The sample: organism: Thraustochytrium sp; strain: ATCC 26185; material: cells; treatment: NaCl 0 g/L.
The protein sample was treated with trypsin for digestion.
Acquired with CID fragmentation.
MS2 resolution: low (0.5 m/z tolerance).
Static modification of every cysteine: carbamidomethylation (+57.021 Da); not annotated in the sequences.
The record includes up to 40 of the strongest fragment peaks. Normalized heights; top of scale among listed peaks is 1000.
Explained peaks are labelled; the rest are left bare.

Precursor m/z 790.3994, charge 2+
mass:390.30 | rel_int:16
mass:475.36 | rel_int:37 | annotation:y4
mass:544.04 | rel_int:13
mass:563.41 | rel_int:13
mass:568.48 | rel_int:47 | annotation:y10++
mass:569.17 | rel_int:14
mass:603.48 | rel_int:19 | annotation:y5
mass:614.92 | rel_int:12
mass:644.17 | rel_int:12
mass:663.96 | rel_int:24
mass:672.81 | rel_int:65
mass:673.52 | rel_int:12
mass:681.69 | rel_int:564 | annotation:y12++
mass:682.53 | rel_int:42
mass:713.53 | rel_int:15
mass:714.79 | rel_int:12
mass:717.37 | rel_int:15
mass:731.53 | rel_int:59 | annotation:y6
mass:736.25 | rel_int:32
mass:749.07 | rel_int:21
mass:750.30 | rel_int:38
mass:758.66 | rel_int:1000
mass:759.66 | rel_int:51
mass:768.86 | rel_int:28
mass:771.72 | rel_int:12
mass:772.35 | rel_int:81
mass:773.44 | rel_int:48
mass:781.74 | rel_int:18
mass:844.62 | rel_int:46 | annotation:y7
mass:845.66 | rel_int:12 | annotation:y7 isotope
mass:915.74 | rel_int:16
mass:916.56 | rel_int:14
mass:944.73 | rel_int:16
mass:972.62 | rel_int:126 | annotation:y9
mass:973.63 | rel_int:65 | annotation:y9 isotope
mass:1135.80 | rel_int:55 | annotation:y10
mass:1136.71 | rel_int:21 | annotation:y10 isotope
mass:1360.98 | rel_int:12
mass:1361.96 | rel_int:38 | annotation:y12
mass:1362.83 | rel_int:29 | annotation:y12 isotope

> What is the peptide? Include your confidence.
M[Oxidation]APEYGALQQATKR, 99%

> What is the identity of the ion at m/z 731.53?
The peak at m/z 731.53 comes from y6, that is, the last 6 residues (QQATKR), charge 1+.

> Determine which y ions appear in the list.
y4, y5, y6, y7, y9, y10 and y12.